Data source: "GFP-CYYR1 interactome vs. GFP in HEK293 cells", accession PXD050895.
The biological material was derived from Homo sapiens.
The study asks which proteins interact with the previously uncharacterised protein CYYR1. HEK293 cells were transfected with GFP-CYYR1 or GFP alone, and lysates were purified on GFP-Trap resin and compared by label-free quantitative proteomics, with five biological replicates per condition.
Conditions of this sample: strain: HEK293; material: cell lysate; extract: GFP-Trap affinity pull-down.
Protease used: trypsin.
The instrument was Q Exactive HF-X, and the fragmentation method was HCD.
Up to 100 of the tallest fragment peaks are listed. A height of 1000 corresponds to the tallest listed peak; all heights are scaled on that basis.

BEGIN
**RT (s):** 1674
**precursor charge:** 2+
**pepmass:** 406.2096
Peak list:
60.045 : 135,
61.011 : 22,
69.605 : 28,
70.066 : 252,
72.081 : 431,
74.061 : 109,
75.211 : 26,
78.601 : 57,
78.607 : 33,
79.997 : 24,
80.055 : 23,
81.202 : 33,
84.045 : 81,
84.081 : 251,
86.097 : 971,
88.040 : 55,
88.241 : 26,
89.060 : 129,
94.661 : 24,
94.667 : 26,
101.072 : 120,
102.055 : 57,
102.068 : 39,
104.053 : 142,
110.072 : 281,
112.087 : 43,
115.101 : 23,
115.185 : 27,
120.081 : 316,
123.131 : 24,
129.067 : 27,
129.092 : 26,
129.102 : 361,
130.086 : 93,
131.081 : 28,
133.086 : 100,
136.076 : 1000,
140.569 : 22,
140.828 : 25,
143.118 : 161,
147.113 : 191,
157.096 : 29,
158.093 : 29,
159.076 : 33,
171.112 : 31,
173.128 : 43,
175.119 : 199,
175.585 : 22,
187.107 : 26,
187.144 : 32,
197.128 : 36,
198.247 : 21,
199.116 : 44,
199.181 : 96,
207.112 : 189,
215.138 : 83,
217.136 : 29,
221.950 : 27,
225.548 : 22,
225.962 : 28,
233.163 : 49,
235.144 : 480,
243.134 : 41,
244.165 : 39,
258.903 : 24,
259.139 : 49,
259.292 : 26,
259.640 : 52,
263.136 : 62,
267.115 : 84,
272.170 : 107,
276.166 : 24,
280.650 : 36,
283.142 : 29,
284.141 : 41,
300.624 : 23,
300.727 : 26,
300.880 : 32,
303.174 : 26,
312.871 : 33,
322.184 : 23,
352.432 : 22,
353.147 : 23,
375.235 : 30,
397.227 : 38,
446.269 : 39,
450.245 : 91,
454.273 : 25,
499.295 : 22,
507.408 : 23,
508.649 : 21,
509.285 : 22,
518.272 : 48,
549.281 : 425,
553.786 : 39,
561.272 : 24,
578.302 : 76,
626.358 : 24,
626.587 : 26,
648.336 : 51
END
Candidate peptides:
- YVCAVTR: secure
Mods: none; Molecular formula: C35H58N10O10S; Backbone bonds with an ion: 5 of 6; Neutral mass: 810.405 Da; Residues whose order the peaks leave open: Y1-V2
Fragment annotation: y1 (175.119), y2 (276.166), y3 (375.235), y4 (446.269), y5 (549.281), b2 (263.136), y1-NH3 (158.093), y2-NH3 (259.139), a2 (235.144), imm. V (72.081), imm. T (74.061), imm. R-NH3 (112.087), imm. Y (136.076)